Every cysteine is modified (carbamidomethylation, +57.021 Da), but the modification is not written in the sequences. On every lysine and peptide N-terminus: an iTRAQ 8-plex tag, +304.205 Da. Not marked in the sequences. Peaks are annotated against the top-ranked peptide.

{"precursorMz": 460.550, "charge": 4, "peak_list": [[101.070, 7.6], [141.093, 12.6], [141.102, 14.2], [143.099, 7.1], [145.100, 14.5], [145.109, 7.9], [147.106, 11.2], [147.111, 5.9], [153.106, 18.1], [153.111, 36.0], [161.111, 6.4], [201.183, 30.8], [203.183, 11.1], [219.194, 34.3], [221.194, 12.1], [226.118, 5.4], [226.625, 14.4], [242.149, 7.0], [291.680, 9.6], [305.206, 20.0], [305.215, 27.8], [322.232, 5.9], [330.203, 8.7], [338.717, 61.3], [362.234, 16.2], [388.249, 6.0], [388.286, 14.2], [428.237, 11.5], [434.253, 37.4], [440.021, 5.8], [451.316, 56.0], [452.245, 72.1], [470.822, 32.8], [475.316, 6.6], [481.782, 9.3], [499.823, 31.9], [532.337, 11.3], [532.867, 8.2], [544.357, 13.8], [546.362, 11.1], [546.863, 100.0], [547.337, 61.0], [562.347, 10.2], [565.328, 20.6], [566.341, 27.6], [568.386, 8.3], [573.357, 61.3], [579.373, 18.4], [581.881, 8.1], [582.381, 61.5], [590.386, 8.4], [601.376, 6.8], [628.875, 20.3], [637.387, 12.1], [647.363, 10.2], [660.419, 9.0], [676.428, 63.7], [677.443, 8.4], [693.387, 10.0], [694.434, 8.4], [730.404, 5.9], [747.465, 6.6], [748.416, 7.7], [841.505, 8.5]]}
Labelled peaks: 451.32 (y1); 579.37 (y2); 676.43 (y3); 338.72 (y3 2+); 747.47 (y4); 590.39 (y5 2+); 434.25 (b1); 547.34 (b2); 660.42 (b3); 546.86 (b4 2+); 582.38 (b5 2+); 562.35 (y2-NH3); 330.20 (y3-NH3 2+); 226.12 (internal PQ); 101.07 (Imm-Q); 305.22 (intact tag)
Best hit: EILKAPQK - 99%
Modified residues: only the fixed ones
Calculated monoisotopic mass: 1838.1757 Da
Explained intensity: 42%
Backbone bonds with an ion: 7 of 7

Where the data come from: Origin (species): Phaeodactylum tricornutum. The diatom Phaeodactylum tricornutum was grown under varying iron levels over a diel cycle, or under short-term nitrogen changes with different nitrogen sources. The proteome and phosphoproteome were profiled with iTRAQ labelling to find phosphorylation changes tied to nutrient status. Sample details: material: cells; fraction: fraction 1. Mass spectrometer used: LTQ Orbitrap Velos.